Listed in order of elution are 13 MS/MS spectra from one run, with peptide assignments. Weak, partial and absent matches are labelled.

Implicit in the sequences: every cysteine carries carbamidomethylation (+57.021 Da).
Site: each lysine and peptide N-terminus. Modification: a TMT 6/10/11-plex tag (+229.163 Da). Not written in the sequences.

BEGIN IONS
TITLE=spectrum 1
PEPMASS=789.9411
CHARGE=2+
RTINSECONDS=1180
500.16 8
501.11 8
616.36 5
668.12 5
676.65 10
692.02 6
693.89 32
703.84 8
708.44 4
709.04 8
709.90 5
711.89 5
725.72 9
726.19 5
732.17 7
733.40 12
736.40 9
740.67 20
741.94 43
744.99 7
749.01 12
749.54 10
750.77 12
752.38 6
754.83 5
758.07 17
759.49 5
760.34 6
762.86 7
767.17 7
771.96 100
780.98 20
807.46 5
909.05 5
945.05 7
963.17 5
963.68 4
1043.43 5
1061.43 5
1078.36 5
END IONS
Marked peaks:
501.11  b2
616.36  b3
693.89  b10-18^2
733.40  y6-17
771.96  b4
780.98  p-18^2
807.46  y7
1061.43  y9-17
1078.36  y9
Top hit: RDDRGPPQRPR
Estimated confidence: 90%
Matched intensity: 42%
Observed mass: 1577.868 Da
Stretches of unproven order: R1-D2, G5-R11

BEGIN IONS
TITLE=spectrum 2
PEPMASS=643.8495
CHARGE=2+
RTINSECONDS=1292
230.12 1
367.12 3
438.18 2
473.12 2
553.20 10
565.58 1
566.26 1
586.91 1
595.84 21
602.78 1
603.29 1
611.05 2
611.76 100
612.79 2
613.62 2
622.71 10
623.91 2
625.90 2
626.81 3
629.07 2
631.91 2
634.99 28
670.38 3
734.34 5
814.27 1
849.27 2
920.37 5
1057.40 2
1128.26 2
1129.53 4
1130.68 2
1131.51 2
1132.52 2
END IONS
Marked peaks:
367.12  b1
438.18  b2
473.12  y2
553.20  b3
634.99  p-18^2
734.34  y4
814.27  b5
849.27  y5
920.37  y6
Top hit: HADNM[Oxidation]PK
Estimated confidence: 99%
Matched intensity: 25%
Observed mass: 1285.684 Da
Stretches of unproven order: N4-M5, P6-K7

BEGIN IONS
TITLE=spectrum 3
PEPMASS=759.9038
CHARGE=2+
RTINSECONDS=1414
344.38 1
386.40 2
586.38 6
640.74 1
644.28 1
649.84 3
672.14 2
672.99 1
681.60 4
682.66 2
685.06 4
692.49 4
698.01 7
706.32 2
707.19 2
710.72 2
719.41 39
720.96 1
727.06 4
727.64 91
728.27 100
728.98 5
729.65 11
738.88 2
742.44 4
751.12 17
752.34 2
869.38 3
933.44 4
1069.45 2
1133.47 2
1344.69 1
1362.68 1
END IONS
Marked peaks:
386.40  b1
586.38  b3
751.12  p-18^2
933.44  y9
1133.47  y11
1344.69  b11
Top hit: RAEM[Oxidation]NGLAAQGR
Estimated confidence: 90%
Matched intensity: 10%
Observed mass: 1517.793 Da
Stretches of unproven order: A2-E3, M4-G11

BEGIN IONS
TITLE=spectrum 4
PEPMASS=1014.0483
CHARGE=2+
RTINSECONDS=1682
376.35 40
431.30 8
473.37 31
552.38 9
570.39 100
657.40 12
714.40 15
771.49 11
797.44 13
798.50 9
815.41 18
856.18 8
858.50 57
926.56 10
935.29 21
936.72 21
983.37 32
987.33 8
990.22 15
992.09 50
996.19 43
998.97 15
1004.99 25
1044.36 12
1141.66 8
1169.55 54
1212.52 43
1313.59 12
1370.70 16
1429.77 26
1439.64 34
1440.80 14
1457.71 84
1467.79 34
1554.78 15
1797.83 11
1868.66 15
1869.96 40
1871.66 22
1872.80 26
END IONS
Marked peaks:
376.35  y1
473.37  y2
552.38  y3-18
570.39  y3
657.40  b4 or y4
714.40  y5 or b5
797.44  b6-18
815.41  b6
856.18  y16^2
858.50  y7
987.33  y8
1004.99  p-18^2
1044.36  y9
1141.66  a10
1169.55  b10
1212.52  y11
1313.59  y12 or b12
1370.70  y13 or b13
1429.77  a14
1439.64  b14-18
1440.80  b14-18 M+1
1457.71  b14
1467.79  y14
1554.78  y15 or b15
Top hit: SRSPGTPAGEGSGSPPK
Estimated confidence: 99%
Matched intensity: 66%
Observed mass: 2026.082 Da
Stretches of unproven order: R2-S3, P4-T6, P7-A8, G11-S14

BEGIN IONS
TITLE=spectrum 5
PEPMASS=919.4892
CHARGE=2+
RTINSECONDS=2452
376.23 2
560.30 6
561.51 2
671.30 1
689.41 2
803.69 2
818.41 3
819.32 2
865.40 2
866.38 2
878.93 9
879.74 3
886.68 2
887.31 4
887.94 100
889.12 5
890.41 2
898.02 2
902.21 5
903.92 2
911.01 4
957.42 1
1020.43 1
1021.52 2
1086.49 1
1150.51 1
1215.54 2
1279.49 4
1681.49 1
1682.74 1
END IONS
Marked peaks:
376.23  y1
560.30  y3
689.41  b5
818.41  b6
1150.51  b9
Top hit: TSGTLEAM[Oxidation]NQPSK
Estimated confidence: 90%
Matched intensity: 7%
Observed mass: 1836.964 Da
Stretches of unproven order: T1-L5, A7-N9, P11-S12

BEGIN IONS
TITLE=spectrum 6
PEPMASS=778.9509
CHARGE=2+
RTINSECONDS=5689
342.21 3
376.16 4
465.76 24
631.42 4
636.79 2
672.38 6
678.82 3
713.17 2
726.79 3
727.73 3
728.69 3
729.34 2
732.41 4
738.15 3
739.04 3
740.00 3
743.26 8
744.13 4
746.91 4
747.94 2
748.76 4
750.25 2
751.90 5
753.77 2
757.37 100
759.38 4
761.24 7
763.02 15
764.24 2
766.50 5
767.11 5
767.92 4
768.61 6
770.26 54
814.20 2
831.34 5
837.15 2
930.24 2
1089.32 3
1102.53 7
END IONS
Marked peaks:
376.16  y1
770.26  p-18^2
Top hit: LFPRDEHGK
Estimated confidence: 45%
Lower-ranked matches: ELEARQEALLR (prob. 15%)
More than one sequence is compatible with the scan.
Observed mass: 1555.887 Da

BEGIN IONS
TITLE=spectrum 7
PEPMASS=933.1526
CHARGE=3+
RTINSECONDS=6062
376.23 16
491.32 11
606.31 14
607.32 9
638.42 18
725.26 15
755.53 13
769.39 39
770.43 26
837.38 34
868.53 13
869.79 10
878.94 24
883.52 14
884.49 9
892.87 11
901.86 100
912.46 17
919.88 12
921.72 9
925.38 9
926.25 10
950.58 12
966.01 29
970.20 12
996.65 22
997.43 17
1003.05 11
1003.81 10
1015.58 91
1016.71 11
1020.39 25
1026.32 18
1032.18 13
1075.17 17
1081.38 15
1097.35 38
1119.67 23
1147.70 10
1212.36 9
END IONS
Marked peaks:
376.23  y1
606.31  y3
755.53  b11^2
769.39  y4
837.38  b12^2
868.53  y5
901.86  b13^2
925.38  y6
996.65  y7
1119.67  b8
Top hit: VIHIINAEM[Oxidation]ENYEAGVYTEK
Estimated confidence: 99%
Matched intensity: 35%
Observed mass: 2796.436 Da
Stretches of unproven order: V1-E8, M9-N11, T18-E19

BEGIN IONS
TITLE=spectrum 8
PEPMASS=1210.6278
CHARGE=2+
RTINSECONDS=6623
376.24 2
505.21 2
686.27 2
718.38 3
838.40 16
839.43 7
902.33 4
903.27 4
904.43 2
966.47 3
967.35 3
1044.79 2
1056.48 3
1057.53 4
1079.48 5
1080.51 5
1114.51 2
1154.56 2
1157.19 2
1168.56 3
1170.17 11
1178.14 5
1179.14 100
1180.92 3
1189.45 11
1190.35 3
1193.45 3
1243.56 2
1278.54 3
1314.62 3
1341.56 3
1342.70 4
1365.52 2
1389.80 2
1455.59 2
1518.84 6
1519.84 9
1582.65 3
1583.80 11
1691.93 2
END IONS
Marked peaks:
376.24  y1
505.21  y2
718.38  y4
838.40  b6
839.43  b6 M+1
966.47  b8
1079.48  b9
1341.56  y9
1582.65  y12
Top hit: SFSTADGAIYAM[Oxidation]EINVEK
Estimated confidence: 90%
Matched intensity: 17%
Observed mass: 2419.241 Da
Stretches of unproven order: S1-D6, G7-A8, Y10-I14, N15-V16

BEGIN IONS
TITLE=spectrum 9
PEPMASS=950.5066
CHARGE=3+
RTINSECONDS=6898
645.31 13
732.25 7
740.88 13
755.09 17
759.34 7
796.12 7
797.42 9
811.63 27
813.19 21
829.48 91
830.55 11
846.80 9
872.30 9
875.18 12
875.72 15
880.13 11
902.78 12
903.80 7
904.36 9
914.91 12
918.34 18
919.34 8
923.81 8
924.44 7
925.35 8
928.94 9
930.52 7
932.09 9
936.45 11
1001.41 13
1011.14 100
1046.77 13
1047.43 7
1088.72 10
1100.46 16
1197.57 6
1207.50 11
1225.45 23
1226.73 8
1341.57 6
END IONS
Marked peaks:
645.31  y4
732.25  y5
740.88  y18^3
755.09  b11^2
759.34  b5
811.63  b12^2
813.19  y13^2
829.48  y6
830.55  y6 M+1
872.30  b6
875.72  b13^2
904.36  b14^2
925.35  y15^2
1001.41  b7
1011.14  b16^2
1100.46  y9
1197.57  a9
1207.50  b9-18
1225.45  b9
1341.57  y11
Top hit: ASLEEIESHPWLQGVDPSPATK
Estimated confidence: 99%
Matched intensity: 69%
Observed mass: 2848.498 Da
Stretches of unproven order: A1-E4, S8-H9, P10-W11, V15-D16, P19-K22

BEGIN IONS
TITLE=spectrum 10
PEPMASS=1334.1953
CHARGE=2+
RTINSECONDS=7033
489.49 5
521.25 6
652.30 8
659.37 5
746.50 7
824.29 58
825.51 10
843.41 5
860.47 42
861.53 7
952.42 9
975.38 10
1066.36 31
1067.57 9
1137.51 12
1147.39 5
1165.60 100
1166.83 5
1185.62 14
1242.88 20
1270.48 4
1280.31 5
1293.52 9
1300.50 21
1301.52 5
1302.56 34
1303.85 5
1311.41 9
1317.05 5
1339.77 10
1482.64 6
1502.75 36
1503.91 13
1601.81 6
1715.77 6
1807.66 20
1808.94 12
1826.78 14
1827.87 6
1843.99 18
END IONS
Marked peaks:
489.49  y2
521.25  b2
652.30  b3
659.37  y4
746.50  y5
824.29  b5
843.41  y6-17
860.47  y6
861.53  y6 M+1
952.42  b6
975.38  y7
1066.36  b7
1137.51  a8
1147.39  b8-18
1165.60  b8
1185.62  y9
1300.50  a9
1311.41  b9-17
1339.77  y11
1482.64  b11
1502.75  y12
1503.91  y12 M+1
1601.81  y13
1715.77  y14
1807.66  b14
1843.99  y15
Top hit: YQMGDQNVYPGPIDNSGLLK
Estimated confidence: 99%
Matched intensity: 77%
Observed mass: 2666.376 Da
Stretches of unproven order: Y1-Q2, G4-D5, P10-G11, P12-I13, G17-L18, L19-K20

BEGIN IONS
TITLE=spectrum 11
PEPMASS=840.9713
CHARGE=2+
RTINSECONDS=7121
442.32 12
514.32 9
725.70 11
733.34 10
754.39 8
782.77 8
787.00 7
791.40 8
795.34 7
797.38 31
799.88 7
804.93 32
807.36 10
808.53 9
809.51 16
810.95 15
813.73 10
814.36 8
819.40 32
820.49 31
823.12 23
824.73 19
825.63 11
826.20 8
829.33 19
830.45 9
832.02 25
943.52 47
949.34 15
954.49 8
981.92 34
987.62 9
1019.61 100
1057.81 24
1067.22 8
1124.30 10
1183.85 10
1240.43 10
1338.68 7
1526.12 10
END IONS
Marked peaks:
807.36  b5
832.02  p-18^2
1338.68  y11
Top hit: LTISYEELSQIR
Estimated confidence: 90%
Matched intensity: 6%
Observed mass: 1679.928 Da
Stretches of unproven order: T2-Y5, E6-R12

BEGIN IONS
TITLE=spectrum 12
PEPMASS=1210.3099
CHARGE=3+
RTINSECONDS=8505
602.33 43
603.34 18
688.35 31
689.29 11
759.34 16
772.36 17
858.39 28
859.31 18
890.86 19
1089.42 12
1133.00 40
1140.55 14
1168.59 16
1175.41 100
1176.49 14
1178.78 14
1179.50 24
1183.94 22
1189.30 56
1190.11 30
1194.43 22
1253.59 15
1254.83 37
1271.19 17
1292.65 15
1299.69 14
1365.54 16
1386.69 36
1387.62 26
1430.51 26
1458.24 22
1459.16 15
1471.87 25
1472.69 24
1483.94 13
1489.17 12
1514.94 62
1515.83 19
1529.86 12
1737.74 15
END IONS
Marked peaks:
602.33  y3
603.34  y3 M+1
688.35  b4
689.29  b4 M+1
759.34  b5
772.36  y5
858.39  b6
859.31  b6 M+1
890.86  b15^2
1089.42  y8
1133.00  b19^2
1140.55  b9
1179.50  y19-18^2
1189.30  b20^2
1253.59  b10
1365.54  y10
1386.69  y23^2
1458.24  b25^2
Top hit: ETIDAVPNAIPGRTDIELEIYGMEGIPEK
Estimated confidence: 90%
Matched intensity: 44%
Observed mass: 3627.908 Da
Stretches of unproven order: E1-D4, P7-A9, P11-D15, I16-E19, G22-E24, P27-K29

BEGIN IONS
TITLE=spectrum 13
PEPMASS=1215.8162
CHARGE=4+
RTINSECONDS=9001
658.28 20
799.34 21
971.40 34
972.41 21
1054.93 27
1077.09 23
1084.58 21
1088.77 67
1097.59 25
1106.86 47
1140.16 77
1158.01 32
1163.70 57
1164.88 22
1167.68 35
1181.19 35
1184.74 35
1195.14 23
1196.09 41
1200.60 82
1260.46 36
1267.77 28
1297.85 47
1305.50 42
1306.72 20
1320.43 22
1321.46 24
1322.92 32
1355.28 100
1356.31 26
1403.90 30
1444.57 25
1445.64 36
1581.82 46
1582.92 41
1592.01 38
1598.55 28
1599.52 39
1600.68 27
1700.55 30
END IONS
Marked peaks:
658.28  b4
799.34  y4
971.40  y6
972.41  y6 M+1
1054.93  y26^3
1077.09  b17^2
1084.58  y7
1106.86  b28^3
1181.19  y29^3
1195.14  b19^2
1305.50  y21^2
1320.43  b10
1444.57  y10
1598.55  b12
Top hit: SQNVSMESEVYDTPENIVHGSGSQLFDHVAECLGDFM[Oxidation]EK
Estimated confidence: 90%
Matched intensity: 27%
Observed mass: 4859.236 Da
Stretches of unproven order: S1-V4, S5-V10, Y11-D12, P14-I17, G20-H28, A30-C32, G34-D35, F36-K39

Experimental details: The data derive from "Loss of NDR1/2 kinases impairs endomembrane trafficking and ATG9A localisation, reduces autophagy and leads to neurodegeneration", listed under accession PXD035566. Source organism: Mus musculus. Hippocampus lysis, trypsin digestion, TMT 10-plex labelling, pooling, C18 cleanup, sequential TiO2/Fe-NTA phosphoenrichment (flow-through for total proteome), high-pH reversed-phase fractionation; DDA on Orbitrap Eclipse with HCD MS2 or SPS MS3. The sample: strain: C57BL/6J background; material: hippocampus; time: postnatal day 20; extract: total proteome (phospho-enrichment flow-through), high-pH reversed-phase fraction; tmt mix: 5 control and 5 Ndr1/2 double knockout hippocampi; fraction: high-pH fraction 4. Proteins were proteolysed with trypsin. The mass spectrometer used was Orbitrap Eclipse, with CID as the fragmentation method. Expect fragment mass errors of up to 0.5 m/z.